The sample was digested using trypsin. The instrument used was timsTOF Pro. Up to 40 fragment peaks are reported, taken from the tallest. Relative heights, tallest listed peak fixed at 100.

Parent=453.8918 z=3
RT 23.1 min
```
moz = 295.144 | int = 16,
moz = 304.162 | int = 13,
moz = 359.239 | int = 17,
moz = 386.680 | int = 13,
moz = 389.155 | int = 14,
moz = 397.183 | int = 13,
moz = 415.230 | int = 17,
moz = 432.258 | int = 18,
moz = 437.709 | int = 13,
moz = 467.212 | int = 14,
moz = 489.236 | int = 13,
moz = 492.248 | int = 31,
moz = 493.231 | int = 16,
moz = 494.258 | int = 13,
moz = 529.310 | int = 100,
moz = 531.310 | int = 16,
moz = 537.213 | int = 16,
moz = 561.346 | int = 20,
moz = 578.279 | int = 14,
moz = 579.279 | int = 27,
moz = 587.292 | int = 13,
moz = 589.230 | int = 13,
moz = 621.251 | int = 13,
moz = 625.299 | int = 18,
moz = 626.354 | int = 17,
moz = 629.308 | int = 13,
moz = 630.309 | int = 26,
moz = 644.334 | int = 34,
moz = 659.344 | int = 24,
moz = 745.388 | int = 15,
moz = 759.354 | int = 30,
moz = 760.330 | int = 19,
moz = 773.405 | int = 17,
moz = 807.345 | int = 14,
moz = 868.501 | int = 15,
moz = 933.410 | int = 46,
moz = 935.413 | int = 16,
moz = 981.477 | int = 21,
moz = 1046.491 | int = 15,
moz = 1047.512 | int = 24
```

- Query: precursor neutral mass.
  1358.654 Da, i.e. (m/z − 1.00728) × 3.

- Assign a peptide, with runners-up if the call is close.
  IAELC(pam)DDPKER
P(correct): 99%

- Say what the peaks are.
  y2 +ER at 304.16, y3 +K at 432.26, y4 +P at 529.31, y5 +D at 644.33, y6 +D at 759.35, y7 +C(pam) at 933.41, y7^2+ at 467.21, y8 +L at 1046.49, y3-17 at 415.23

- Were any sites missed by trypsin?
  1; cleavage was missed after K9.

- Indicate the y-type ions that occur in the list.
  y2, y3, y4, y5, y6, y7 and y8.

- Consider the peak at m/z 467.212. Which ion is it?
  The signal at m/z 467.212 is annotated y7^2+: the last 7 residues (CDDPKER), charge 2+.

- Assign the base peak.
  The peak at m/z 529.310 comes from y4, that is, the last 4 residues (PKER), charge 1+.